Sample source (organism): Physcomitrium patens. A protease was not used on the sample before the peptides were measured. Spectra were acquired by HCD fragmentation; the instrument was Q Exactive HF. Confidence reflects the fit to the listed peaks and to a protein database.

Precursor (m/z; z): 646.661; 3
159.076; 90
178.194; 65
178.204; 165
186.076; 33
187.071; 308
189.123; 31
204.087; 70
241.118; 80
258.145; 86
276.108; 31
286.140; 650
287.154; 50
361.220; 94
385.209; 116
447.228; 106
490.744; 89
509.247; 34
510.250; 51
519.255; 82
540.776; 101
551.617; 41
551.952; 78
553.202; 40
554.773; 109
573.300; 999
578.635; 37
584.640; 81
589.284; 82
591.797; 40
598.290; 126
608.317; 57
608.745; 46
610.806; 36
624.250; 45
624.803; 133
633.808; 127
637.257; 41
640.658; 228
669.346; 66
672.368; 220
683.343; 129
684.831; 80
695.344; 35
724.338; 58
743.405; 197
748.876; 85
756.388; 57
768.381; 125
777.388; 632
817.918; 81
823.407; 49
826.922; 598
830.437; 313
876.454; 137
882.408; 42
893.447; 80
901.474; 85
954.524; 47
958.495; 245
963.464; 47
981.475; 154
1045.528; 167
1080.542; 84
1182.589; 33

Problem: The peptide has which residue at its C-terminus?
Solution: Valine [V].

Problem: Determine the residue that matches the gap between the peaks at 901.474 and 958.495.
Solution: Delta = 57.021; match: glycine (G) (residue mass 57.021).

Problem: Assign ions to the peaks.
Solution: 361.220 (y3 +RSV) | 573.300 (y5 +PD) | 287.154 (y5^2) | 672.368 (y6 +V) | 743.405 (y7 +A) | 830.437 (y8 +S) | 901.474 (y9 +A) | 958.495 (y10 +G) | 1045.528 (y11 +S) | 1182.589 (y12 +H) | 591.797 (y12^2) | 684.831 (y14^2 +AD) | 748.876 (y15^2 +K) | 777.388 (y16^2 +G) | 826.922 (y17^2 +V) | 551.617 (y17^3) | 876.454 (y18^2 +V) | 584.640 (y18^3) | 608.317 (y19^3 +A) | 187.071 (b2 +DA) | 286.140 (b3 +V) | 385.209 (b4 +V) | 756.388 (b8) | 893.447 (b9 +H) | 447.228 (b9^2) | 490.744 (b10^2 +S) | 519.255 (b11^2 +G) | 554.773 (b12^2 +A) | 598.290 (b13^2 +S) | 633.808 (b14^2 +A) | 683.343 (b15^2 +V) | 768.381 (y16-H2O^2) | 817.918 (y17-H2O^2) | 510.250 (b11-H2O^2) | 589.284 (b13-H2O^2) | 624.803 (b14-H2O^2) | 159.076 (a2) | 258.145 (a3) | 640.658 (precursor-H2O^3) | 551.952 (y17^3 13C)

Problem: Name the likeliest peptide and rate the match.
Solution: DAVVGKADHSGASAVPDRSV (almost certain)